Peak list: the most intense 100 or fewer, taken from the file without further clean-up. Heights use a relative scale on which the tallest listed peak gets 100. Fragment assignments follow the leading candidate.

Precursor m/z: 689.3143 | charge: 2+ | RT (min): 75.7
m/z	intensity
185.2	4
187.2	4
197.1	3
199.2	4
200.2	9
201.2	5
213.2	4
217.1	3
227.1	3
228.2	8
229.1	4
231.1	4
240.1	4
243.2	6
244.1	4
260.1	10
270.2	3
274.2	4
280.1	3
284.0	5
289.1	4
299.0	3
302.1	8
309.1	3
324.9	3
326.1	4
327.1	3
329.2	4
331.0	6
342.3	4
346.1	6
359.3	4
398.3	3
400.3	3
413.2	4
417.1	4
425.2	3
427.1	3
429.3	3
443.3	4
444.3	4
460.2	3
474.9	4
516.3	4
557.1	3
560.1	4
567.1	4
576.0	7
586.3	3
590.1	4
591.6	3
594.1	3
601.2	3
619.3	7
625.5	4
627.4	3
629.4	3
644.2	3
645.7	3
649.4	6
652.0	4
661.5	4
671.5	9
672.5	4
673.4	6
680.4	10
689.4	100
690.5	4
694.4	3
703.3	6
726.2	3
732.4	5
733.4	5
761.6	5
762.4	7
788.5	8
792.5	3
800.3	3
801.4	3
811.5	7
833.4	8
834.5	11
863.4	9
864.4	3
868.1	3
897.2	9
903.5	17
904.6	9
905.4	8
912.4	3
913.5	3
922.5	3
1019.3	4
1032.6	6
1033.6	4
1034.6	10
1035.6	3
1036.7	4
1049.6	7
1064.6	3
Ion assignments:
y8 903.5
precursor-H2O 2+ 680.4
y2 260.1
y8 M+1 904.6
y7 788.5
b3 346.1
y6 673.4
y9 1032.6
b2 289.1
y3-NH3 342.3
y3 359.3
y9 M+1 1033.6
b9 1019.3
b5 590.1
y5 586.3
Best candidate: (ac)-MDGEDDSNLVIK (prob. 0.99)
PTMs: acetylation on the N-terminus
Molecular formula: C56H92N14O24S
Calculated mass: 1376.6130 Da
Bond coverage: 8 of 11
Protein match: PSME3-interacting protein (Psme3ip1, Q91WE2)
Taxon: Mus musculus

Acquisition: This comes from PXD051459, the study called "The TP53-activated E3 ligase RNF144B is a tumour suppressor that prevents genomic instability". Sampled organism(s): Mus musculus. Experimental condition: material: oncogene-expressing (E1A, HRas G12V) mouse embryonic fibroblasts; genotype: Rnf144b knockdown (shRNA); medium: DMEM with 10% FBS. The enzyme used for digestion was trypsin. MS/MS on Orbitrap Eclipse, fragmentation by HCD. Fragments were measured at unit resolution, so match them within 0.5 m/z.